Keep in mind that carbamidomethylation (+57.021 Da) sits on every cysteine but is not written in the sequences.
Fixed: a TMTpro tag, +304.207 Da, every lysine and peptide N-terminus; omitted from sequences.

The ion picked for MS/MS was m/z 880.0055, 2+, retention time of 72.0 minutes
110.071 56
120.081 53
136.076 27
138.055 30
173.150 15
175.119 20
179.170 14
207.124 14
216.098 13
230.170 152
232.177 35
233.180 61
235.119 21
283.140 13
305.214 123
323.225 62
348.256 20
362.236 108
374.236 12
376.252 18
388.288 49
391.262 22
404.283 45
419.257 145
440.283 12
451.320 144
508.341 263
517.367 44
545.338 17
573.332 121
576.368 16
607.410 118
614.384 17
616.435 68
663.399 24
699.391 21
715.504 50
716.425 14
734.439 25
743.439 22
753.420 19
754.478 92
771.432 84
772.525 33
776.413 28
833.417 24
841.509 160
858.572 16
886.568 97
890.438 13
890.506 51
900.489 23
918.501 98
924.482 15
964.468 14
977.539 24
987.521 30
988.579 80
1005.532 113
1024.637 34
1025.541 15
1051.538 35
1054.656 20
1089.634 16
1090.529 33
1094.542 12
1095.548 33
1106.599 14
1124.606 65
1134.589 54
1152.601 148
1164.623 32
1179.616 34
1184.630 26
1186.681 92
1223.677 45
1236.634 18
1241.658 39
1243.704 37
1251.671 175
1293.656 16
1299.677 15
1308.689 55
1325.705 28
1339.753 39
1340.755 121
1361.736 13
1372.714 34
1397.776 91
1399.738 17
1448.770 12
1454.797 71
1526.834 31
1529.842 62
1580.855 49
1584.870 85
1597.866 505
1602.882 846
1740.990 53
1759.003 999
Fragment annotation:
- immonium F, 120.081
- intact tag, 305.214
- b1+, 362.236
- a2+, 391.262
- b2+, 419.257
- y1+, 451.320
- y2+, 508.341
- a4+, 545.338
- b4+, 573.332
- y3+, 607.410
- y11++, 699.391
- a6+, 743.439
- b6-H2O+, 753.420
- y4+, 754.478
- b6+, 771.432
- y5+, 841.509
- a7+, 890.506
- b7-H2O+, 900.489
- b7+, 918.501
- a8+, 977.539
- b8-H2O+, 987.521
- y6+, 988.579
- b8+, 1005.532
- y7+, 1089.634
- a9+, 1124.606
- b9-H2O+, 1134.589
- b9+, 1152.601
- y8+, 1186.681
- a10+, 1223.677
- y9+, 1243.704
- b10+, 1251.671
- b11+, 1308.689
- y10+, 1340.755
- y11+, 1397.776
- p+, 1759.003
Top candidate: GGPGPTFSFVGK 0.99
PTMs: only the fixed ones
Elemental formula: C70[13C]14H129N15[15N]4O21
Theoretical neutral mass: 1757.9962 Da
Share of listed intensity explained: 53%
From protein: RCG51149 (Trir, A6IY38)
Residues: 104-115
Observed mass: 1757.996 Da
Order taken from the database: none

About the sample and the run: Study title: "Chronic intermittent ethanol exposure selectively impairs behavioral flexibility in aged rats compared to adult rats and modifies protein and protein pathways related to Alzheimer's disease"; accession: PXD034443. The specimen is from Rattus norvegicus. The sample: material: hippocampus; time: young adult (8 weeks old at start); tmt mix: ethanol gavage and water gavage rats; fraction: 16. Protein cleavage by trypsin. Acquisition instrument: Q Exactive HF.